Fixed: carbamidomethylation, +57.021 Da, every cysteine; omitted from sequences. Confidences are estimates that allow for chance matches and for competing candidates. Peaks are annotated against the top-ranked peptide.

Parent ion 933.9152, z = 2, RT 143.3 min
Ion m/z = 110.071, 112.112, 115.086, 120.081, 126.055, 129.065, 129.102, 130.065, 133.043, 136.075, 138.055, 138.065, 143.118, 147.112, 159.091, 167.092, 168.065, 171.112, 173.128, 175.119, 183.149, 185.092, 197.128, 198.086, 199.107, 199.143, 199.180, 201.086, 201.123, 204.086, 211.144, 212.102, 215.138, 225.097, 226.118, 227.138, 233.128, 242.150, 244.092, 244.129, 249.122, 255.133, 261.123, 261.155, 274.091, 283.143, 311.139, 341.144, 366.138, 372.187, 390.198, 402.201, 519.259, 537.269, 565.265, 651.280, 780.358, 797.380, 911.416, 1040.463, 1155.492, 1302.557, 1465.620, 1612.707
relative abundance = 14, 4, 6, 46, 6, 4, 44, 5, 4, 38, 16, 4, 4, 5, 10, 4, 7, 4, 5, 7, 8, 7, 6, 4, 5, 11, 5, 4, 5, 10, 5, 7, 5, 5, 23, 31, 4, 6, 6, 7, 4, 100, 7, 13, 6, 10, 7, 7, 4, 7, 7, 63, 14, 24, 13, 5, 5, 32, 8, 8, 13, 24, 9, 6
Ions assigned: y1 +K 147.11; y2 +N 261.16; y3 +E 390.20; y4 +F 537.27; y6 +PY 797.38; y7 +N 911.42; y8 +E 1040.46; y9 +D 1155.49; y10 +F 1302.56; y11 +Y 1465.62; b2 +(+26.02)-ID 255.13; b3 +F 402.20; b4 +Y 565.27; y1-H2O 129.10; y2-NH3 244.13; y3-H2O 372.19; y4-H2O 519.26; y6-NH3 780.36; a1 112.11; a2 227.14; int(NP) 212.10; int(PY-CO) 233.13; int(EN) 244.09; int(PY) 261.12; int(FY-CO) 283.14; int(FY) 311.14; int(ENP) 341.14; int(PYFEN) 651.28; imm F 120.08; imm Y 136.08
Candidates, best first: {"(+26.02)-IDFYFDENPYFENK": 0.90}
Monoisotopic mass: 1865.8148 Da | Matched intensity: 71% | Backbone bonds with an ion: 11 of 13 | Residues whose order the peaks leave open: I1-D2, P9-Y10

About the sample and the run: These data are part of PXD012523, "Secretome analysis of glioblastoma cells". The analysed material came from Homo sapiens. enzyme=trypsin. What were the spectra measured on? Q Exactive.